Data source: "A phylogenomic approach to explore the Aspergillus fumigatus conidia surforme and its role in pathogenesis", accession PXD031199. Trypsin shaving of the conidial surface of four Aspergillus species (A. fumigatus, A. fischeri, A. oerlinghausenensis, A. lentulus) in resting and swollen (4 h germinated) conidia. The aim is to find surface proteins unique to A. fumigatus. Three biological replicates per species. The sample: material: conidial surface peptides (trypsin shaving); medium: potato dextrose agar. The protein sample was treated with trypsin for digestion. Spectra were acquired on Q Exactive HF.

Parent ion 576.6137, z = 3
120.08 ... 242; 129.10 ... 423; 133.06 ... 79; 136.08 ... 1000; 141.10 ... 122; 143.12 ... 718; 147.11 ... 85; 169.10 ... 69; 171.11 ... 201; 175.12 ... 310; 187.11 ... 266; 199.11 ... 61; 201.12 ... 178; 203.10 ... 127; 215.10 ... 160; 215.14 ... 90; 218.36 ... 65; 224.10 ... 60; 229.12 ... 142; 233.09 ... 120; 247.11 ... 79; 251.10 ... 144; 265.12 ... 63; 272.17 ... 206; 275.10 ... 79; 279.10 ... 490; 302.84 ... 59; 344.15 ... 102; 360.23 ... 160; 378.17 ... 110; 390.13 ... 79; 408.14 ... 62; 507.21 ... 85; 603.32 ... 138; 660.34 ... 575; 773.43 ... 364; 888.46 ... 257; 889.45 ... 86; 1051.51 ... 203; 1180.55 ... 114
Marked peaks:
* 175.12 = y1
* 360.23 = y3
* 603.32 = y6
* 660.34 = y7
* 773.43 = y8
* 888.46 = y9
* 1051.51 = y10
* 1180.55 = y11
* 171.11 = b2
* 143.12 = a2
* 187.11 = int DV-CO
* 201.12 = int VE-CO
* 215.10 = int DV
* 229.12 = int VE
* 251.10 = int YD-CO
* 279.10 = int YD
* 344.15 = int DVE
* 378.17 = int VYD
* 390.13 = int EYD-H2O
* 408.14 = int EYD
* 507.21 = int YDVE
* 136.08 = Y immonium
Best match: AVYDVEYDLGGGEGKR (confidence 99%)
Formula: C75H114N20O27
Calculated monoisotopic mass: 1726.8162 Da
Precursor mass error: +1.8 ppm
Matched intensity: 73%
Cleavages seen: 9 of 15
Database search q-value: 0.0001
Precursor neutral mass: 1726.819 Da
Specificity: one end was not made by the enzyme
Order not shown by the fragments: A1-V2, Y3-V5, G11-E13, G14-K15